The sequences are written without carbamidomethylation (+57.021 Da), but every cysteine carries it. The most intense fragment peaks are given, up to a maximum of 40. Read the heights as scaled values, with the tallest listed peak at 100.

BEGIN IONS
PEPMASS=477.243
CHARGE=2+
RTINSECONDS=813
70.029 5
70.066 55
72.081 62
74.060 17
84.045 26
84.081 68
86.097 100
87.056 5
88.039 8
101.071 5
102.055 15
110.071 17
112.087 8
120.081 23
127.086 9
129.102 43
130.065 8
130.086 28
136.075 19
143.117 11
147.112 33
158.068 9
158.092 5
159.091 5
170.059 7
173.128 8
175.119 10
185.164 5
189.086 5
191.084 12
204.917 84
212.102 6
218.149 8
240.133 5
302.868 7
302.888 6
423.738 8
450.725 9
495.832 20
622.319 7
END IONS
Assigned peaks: 84.045 immonium E-H2O, 84.081 immonium K-NH3, 86.097 immonium L/I, 102.055 immonium E, 120.081 immonium F, 129.102 y1-H2O, 130.086 y1-NH3, 147.112 y1, 191.084 a2, 622.319 y6
Best match: M[Oxidation]AIEAAGFK
ID confidence: 90%
Theoretical neutral mass: 952.4688 Da | Intensity explained: 45% | Bonds covered: 2 of 8 | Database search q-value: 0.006 | From protein: Calpain-1 catalytic subunit (Capn1, O35350) | Residues: 641-649 | Species: Mus musculus | Residues whose order the peaks leave open: M1-I3, E4-F8

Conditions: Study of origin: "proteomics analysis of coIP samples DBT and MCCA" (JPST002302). The specimen is from Mus musculus. The sample: genotype: wild type; treatment: IgG control pull-down. The proteins were cleaved with trypsin. Instrument: Q Exactive (fragmentation by HCD).